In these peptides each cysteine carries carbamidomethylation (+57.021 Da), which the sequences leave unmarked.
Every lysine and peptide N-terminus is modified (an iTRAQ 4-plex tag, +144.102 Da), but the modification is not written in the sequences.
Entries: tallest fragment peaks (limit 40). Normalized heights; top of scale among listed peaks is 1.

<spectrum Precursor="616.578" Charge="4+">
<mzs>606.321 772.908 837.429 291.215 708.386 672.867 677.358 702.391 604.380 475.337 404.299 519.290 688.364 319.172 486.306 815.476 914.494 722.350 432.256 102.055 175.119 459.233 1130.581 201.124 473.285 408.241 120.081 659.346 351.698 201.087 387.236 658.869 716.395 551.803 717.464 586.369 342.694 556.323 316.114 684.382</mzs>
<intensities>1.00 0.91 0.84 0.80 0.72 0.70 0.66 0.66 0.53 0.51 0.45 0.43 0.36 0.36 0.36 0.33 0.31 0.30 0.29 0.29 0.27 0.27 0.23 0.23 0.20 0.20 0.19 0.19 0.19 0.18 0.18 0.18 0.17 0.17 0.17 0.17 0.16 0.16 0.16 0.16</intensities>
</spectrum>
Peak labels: 175.119 -> y1; 319.172 -> y3; 432.256 -> y4; 519.290 -> y5; 606.321 -> y6; 677.358 -> y7; 459.233 -> b3; 551.803 -> b7^2; 672.867 -> b9^2; 708.386 -> b10^2; 772.908 -> b11^2; 837.429 -> b12^2; 659.346 -> y7-H2O; 201.087 -> int(AE); 201.124 -> int(SL); 102.055 -> immonium E
Putative peptide: QADLEKEELAEELASSLSGR
Est. probability: 99%
Modifications: only the fixed ones
Monoisotopic mass: 2462.2744 Da
Explained intensity: 51%
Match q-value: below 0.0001
Source protein: Myosin-11 (Myh11, O08638)
Location: 1705-1724
Observed mass: 2462.283 Da

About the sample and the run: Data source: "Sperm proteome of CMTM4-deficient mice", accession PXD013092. Taxonomy: Mus musculus. Sample conditions: material: sperm; itraq mix: Cmtm4 knockout and wild type. Digestion of the proteins employed trypsin. The mass spectrometer was Q Exactive.